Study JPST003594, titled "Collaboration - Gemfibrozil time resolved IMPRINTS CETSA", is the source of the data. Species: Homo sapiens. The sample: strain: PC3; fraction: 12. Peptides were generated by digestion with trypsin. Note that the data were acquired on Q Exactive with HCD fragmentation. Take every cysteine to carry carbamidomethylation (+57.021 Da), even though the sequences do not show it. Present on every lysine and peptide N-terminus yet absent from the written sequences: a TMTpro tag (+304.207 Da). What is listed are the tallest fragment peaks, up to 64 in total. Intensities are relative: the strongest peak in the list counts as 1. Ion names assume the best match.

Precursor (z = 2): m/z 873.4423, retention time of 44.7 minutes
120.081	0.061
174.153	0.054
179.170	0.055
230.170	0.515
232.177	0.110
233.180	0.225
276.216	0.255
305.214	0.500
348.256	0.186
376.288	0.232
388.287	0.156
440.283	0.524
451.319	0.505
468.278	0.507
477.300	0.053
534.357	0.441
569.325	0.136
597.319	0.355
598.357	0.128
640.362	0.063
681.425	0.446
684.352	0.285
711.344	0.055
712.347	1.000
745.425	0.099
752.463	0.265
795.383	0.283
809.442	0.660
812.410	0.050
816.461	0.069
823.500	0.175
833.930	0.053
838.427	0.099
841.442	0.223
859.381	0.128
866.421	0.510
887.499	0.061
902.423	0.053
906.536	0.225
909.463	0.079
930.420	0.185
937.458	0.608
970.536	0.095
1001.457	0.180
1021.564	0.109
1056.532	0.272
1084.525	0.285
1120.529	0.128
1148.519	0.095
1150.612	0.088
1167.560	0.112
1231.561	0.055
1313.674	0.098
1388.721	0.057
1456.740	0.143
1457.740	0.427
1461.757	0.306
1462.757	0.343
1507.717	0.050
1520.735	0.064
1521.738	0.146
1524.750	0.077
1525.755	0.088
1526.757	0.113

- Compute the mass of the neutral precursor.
  (m/z − 1.00728) × 2 = 1744.870 Da.

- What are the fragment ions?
  * 451.319 = y(1) +K
* 598.357 = y(2) +M[+15.9949]
* 745.425 = y(3) +F
* 816.461 = y(4) +A
* 887.499 = y(5) +A
* 468.278 = b(1) +Y
* 597.319 = b(2) +E
* 712.347 = b(3) +D
* 859.381 = b(4) +M[+15.9949]
* 930.420 = b(5) +A
* 1001.457 = b(6) +A
* 1148.519 = b(7) +F
* 534.357 = y(2)-64
* 681.425 = y(3)-64
* 752.463 = y(4)-64
* 823.500 = y(5)-64
* 970.536 = y(6)-64
* 795.383 = b(4)-64
* 866.421 = b(5)-64
* 937.458 = b(6)-64
* 1084.525 = b(7)-64
* 1231.561 = b(8)-64
* 440.283 = a(1)
* 569.325 = a(2)
* 684.352 = a(3)
* 902.423 = a(5)
* 1120.529 = a(7)
* 841.442 = prec-64^2
* 120.081 = F immonium
* 305.214 = intact tag

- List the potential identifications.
  YEDM[+15.9949]AAFM[+15.9949]K
ID confidence: 99%

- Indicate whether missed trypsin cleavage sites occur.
  None present.